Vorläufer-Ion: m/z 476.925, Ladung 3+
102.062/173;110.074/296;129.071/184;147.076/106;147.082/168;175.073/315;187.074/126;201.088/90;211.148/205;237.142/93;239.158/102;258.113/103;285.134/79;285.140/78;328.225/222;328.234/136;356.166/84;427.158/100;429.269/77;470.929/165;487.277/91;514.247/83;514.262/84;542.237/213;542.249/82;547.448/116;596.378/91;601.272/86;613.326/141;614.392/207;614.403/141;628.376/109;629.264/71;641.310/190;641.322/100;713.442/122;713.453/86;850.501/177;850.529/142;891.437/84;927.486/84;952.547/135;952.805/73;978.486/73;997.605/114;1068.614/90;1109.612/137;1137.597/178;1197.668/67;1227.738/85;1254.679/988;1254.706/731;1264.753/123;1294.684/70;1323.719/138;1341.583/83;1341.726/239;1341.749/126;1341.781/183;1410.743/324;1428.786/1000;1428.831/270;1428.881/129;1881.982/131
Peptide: SSGEAFHVGKTPIV (near certain)
Mods: none
Calculated mass: 1427.7409 Da
Intensity explained: 33%
Cleavages seen: 10 of 13
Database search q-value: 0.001
Protein: Alpha-2-HS-glycoprotein (AHSG, P12763)
Location: 324-337
Protein's organism: Bos taurus
Precursor neutral mass: 1427.753 Da
Order taken from the database: G9-K10, P12-V14
Fragment matches: 1254.679: y12 | 175.073: b2 | 110.074: immonium H | 1341.726: y13 | 328.225: y3 | 614.392: y6 | 850.501: y8 | 470.929: prec-H2O+++ | 1323.719: y13-H2O | 997.605: y9 | 147.076: a2 | 258.113: GEA internal | 596.378: y6-H2O | 1068.614: y10 | 713.453: y7 | 542.249: b11-H2O++ | 429.269: y4 | 1294.684: b13-NH3 | 1197.668: y11

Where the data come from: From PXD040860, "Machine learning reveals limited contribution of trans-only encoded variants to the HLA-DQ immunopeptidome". organism=Homo sapiens. Recorded for this sample: run type: fraction series; strain: IHW09100; material: HLA-homozygous B lymphoblastoid cells; medium: RPMI with 15% fetal bovine serum and sodium pyruvate; extract: HLA-DQ-bound peptides (SPVL3 antibody affinity eluate); fraction: RP-HPLC fraction 20. Protease treatment was omitted before the peptides were measured. Recorded on TripleTOF 5600.